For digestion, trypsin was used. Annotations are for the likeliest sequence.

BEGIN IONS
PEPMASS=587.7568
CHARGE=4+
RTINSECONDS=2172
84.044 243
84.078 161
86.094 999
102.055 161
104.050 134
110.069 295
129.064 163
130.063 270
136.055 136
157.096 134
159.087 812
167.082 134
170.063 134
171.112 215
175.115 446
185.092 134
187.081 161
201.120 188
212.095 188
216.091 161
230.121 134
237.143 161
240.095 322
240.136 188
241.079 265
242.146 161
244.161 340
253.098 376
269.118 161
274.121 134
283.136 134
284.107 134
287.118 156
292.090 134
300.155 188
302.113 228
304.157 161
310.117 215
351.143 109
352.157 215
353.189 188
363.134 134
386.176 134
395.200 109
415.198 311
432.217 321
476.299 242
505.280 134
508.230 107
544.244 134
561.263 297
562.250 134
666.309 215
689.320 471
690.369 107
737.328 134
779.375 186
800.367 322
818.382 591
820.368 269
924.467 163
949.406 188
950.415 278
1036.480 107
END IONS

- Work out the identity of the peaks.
  y1 175.12
y2 304.16
y3 432.22
y4 561.26
y5 689.32
y6 818.38
y7 949.41
b2 171.11
b3 300.16
b8 779.38
y3-NH3 415.20
y4-NH3 544.24
y6-H2O 800.37
internal-HDG 310.12
internal-VHD 352.16
immonium E-H2O 84.04
immonium L/I 86.09
immonium E 102.06
immonium M 104.05
immonium H 110.07

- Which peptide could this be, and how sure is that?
  #1 IGEVHDGAATM(ox)DWMEQEQER	0.90
#2 IGEVHDGAATMDWM(ox)EQEQER	0.05
Same sequence; the site is what is uncertain.